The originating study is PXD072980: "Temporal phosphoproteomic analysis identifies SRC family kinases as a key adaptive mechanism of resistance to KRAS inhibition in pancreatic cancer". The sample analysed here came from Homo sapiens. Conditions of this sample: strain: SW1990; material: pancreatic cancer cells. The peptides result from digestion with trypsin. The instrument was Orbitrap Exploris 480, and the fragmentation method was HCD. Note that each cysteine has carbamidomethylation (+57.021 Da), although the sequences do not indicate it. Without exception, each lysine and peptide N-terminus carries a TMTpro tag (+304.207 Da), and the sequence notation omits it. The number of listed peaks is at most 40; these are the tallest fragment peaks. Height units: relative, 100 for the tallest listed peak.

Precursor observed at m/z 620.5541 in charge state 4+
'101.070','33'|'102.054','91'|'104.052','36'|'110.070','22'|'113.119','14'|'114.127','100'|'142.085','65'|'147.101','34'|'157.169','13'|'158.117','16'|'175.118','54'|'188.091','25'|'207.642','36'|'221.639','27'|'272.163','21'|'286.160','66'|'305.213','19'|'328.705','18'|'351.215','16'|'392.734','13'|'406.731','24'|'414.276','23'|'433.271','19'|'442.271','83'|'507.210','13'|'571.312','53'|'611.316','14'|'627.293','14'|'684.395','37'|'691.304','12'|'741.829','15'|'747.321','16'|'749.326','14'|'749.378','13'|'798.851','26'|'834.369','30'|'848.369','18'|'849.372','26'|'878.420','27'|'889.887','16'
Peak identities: 175.118 [y1 +R] | 741.829 [y8^2] | 798.851 [y9^2 +N] | 834.369 [y10^2 +A] | 442.271 [b1 +H] | 221.639 [b1^2] | 571.312 [b2 +E] | 286.160 [b2^2] | 684.395 [b3 +L] | 406.731 [b4^2 +Q] | 889.887 [y11-17^2] | 414.276 [a1] | 101.070 [immonium Q] | 102.054 [immonium E] | 110.070 [immonium H] | 305.213 [whole tag]
Candidates:
* HELQANCY(+79.97)EEVKDR [99%]
Modifications: phosphorylation on Y8
Molecular formula: C90[13C]14H166N25[15N]4O36PS
Monoisotopic mass: 2478.1860 Da
Share of listed intensity explained: 51%
Bond coverage: 7 of 13
Protein match: Cofilin-1 (CFL1, P23528)